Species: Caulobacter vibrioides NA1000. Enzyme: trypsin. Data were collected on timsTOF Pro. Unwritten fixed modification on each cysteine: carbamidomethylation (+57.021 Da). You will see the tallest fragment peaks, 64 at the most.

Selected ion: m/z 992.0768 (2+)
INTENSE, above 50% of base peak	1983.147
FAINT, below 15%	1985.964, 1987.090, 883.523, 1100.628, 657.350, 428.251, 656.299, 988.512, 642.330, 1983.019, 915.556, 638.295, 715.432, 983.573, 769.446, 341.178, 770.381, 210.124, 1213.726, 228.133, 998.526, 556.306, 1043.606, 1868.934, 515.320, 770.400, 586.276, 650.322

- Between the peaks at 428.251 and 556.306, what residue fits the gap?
  The interval measures 128.055 and matches glutamine (Q), residue mass 128.059.

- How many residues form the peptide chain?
  19 residues long.

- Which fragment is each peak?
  {"y5": 515.32, "y7 +TV": 715.43, "y9 +TV": 915.56, "y10 +Q": 1043.61, "y11 +G": 1100.63, "y12 +I": 1213.73, "b4": 428.25, "b5 +Q": 556.31, "b6 +T": 657.35, "b8 +LI": 883.52, "y15-H2O 2+": 769.45, "p-NH3 2+": 983.57, "p": 1983.15}

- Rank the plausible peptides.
  LKADQTLIGQTVTVTGPLK, 99%

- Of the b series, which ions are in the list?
  b4, b5, b6 and b8.

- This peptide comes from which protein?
  Phosphate transport system permease protein PstA (pstA, A0A0H3C480), residues 130 to 148.